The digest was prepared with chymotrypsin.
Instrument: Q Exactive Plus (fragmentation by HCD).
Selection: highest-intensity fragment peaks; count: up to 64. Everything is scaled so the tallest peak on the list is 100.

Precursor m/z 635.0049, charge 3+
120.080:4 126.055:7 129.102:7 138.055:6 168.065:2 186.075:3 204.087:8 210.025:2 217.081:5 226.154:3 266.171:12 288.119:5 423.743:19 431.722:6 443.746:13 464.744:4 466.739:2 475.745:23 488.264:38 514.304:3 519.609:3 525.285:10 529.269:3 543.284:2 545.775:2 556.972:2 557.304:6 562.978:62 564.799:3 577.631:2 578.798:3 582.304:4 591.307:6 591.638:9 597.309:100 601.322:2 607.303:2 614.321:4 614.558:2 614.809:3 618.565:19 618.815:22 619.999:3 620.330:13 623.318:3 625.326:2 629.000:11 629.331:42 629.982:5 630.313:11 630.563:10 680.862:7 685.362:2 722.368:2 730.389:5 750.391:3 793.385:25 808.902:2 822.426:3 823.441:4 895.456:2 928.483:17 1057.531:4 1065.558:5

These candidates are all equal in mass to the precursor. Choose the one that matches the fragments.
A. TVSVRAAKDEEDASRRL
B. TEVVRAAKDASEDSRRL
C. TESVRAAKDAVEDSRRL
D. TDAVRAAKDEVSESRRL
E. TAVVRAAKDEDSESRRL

Answer: D (TDAVRAAKDEVSESRRL).

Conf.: high
Peak labels: 562.978 [y15^3+], 629.331 [precursor-NH3^3+], 488.264 [y8^2+], 423.743 [y7^2+], 928.483 [b9], 266.171 [y4^2+], 629.000 [precursor-H2O^3+], 680.862 [y12^2+], 730.389 [y6-NH3], 217.081 [b2], 288.119 [b3], 614.321 [b6], 1057.531 [b10], 464.744 [b9^2+], 529.269 [b10^2+], 578.798 [b11^2+], 750.391 [y13-NH3^2+], 514.304 [y4-NH3], 545.775 [y9^2+], 543.284 [b5], 601.322 [y16^3+], 685.362 [b7]